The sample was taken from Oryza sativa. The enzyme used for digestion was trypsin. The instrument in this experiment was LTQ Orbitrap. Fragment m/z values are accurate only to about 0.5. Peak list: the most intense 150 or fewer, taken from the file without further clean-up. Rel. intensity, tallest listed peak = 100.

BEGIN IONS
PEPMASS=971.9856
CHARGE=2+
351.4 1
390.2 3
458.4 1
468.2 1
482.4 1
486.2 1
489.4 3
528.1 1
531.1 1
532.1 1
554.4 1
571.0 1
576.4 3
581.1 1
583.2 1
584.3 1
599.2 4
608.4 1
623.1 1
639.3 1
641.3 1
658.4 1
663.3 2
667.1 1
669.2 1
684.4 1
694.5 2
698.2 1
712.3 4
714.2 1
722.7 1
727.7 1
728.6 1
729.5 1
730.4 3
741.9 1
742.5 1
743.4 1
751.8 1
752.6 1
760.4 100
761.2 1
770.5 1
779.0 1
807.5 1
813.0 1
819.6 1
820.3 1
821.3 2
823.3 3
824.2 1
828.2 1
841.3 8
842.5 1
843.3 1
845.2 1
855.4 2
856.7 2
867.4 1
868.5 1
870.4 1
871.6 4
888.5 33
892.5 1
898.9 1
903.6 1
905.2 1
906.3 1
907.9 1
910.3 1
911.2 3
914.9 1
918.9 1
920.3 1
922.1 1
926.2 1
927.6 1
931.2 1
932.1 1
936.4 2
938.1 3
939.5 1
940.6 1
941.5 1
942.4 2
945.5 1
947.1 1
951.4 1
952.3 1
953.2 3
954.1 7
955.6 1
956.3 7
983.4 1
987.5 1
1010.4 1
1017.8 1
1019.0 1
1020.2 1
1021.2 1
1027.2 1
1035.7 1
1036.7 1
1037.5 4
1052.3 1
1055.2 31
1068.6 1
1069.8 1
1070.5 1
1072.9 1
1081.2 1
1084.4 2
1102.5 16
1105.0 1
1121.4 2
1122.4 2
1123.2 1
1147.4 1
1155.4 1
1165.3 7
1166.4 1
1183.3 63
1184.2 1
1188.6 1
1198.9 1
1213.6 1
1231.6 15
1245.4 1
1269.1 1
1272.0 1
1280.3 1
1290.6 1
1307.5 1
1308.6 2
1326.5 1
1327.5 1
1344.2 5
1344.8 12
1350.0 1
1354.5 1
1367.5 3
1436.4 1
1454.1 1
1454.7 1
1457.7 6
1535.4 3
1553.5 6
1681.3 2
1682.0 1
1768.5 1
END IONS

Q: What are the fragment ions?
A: y3 = 390.2 | y4 = 489.4 | y5 = 576.4 | y7 = 760.4 | y8 = 888.5 | y10 = 1102.5 | y11 = 1231.6 | y12 = 1344.8 | y13 = 1457.7 | b6 = 599.2 | b7 = 712.3 | b8 = 841.3 | b9 = 956.3 | b10 = 1055.2 | b11 = 1183.3 | b13 = 1367.5 | b15 = 1553.5 | b8-H2O = 823.3 | b10-H2O = 1037.5 | y7 isotope = 761.2 | b8-H2O isotope = 824.2 | b8 isotope = 842.5 | b11 isotope = 1184.2

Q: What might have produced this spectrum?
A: AEGEVILEDVQPSSVQSR
Probability: 0.99

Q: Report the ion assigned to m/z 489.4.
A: The ion at m/z 489.4 is y4, corresponding to the last 4 residues (VQSR), charge 1+.

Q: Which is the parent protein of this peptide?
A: Coatomer subunit delta-1 (Os05g0310800, Q0DJA0), residues 259 to 276 (other genes whose proteins hold it: 3).

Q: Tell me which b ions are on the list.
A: b6, b7, b8, b9, b10, b11, b13 and b15.